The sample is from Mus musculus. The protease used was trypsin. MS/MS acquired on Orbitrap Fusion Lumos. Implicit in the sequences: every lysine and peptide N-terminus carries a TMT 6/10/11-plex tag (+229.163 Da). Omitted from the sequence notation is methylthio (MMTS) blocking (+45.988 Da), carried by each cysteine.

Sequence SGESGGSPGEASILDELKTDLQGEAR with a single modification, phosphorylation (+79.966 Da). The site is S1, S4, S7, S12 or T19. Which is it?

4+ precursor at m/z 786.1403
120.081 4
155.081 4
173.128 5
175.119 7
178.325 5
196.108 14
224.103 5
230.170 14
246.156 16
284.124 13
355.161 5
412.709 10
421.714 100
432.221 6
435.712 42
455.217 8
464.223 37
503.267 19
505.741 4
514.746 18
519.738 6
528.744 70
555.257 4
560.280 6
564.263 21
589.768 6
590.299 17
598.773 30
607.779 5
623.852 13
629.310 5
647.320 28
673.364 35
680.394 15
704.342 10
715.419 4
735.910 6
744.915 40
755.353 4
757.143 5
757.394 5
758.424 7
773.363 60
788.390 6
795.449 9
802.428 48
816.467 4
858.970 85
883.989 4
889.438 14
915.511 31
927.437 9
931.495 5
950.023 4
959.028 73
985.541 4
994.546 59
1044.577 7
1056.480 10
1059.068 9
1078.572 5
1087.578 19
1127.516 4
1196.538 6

There is a fit between b4 at 590.299, b5 at 647.320 and b6 at 704.342 and S7, and none between b4 at 590.299, b5 at 647.320 and b6 at 704.342 and S4. Placement on S7 fits y15 2+ at 959.028, y16 2+ at 994.546 and y18 2+ at 1087.578; placement on S12 does not. S7, not S1, is consistent with b3 at 503.267, b4 at 590.299 and b5 at 647.320. The peptide is SGESGGS(+79.97)PGEASILDELKTDLQGEAR; the site is S7.

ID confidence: 0.99
Peak annotations:
  155.081 internal-PG
  175.119 y1
  230.170 whole tag
  246.156 y2
  284.124 internal-PGE
  355.161 internal-PGEA
  432.221 y4
  503.267 b3
  560.280 y5
  590.299 b4
  623.852 y9 2+
  629.310 b5-H2O
  647.320 b5
  673.364 y6
  680.394 y10 2+
  704.342 b6
  715.419 internal-DELK
  735.910 y11-H2O 2+
  744.915 y11 2+
  773.363 b7-H3PO4
  788.390 y7
  802.428 y12 2+
  858.970 y13 2+
  889.438 y8
  915.511 y14 2+
  927.437 b9-H3PO4
  950.023 y15-H2O 2+
  959.028 y15 2+
  985.541 y16-H2O 2+
  994.546 y16 2+
  1056.480 b10-H3PO4
  1059.068 y17 2+
  1078.572 y18-H2O 2+
  1087.578 y18 2+
  1127.516 b11-H3PO4